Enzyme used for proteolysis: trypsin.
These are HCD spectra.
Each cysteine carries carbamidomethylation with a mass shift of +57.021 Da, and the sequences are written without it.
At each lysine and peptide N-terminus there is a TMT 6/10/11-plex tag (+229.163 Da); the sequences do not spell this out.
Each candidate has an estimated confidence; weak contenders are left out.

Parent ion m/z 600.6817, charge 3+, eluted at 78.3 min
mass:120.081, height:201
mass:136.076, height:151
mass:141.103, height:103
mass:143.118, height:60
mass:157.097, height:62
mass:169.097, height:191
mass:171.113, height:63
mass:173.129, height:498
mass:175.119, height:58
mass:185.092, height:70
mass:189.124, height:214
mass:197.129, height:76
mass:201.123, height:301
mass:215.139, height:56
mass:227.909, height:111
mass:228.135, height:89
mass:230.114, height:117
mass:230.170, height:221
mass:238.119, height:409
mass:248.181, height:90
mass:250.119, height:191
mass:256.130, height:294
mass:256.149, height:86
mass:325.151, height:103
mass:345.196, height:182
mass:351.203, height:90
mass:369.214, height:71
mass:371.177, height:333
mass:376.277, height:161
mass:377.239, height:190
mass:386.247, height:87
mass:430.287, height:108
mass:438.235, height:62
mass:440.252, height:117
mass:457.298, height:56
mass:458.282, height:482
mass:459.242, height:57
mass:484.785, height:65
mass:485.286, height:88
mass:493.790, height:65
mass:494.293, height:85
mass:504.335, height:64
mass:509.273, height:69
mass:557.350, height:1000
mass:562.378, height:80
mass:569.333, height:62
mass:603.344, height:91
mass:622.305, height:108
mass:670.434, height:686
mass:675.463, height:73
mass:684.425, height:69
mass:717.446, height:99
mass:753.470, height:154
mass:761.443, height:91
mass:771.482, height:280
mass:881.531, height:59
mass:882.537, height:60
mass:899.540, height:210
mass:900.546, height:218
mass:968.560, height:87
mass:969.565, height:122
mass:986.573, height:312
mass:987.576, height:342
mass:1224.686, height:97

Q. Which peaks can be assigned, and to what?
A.
ion	m/z
y2 +LG	189.124
b1 +D	345.196
b2 +I	458.282
b3 +V	557.350
b4 +L	670.434
b5 +T	771.482
b6 +Q	899.540
b7 +S	986.573
y2-H2O	171.113
b5-H2O	753.470
b6-H2O	881.531
b7-H2O	968.560
a2	430.287
int(SPA-H2O)	238.119
int(SPA)	256.130
int(PASL)	369.214
int(PASLA)	440.252
tag ion	230.170
b6-H2O isotope	882.537
b6 isotope	900.546
b7 isotope	987.576

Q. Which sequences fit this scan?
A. DIVLTQSPASLAVSLG (almost certain, 99%)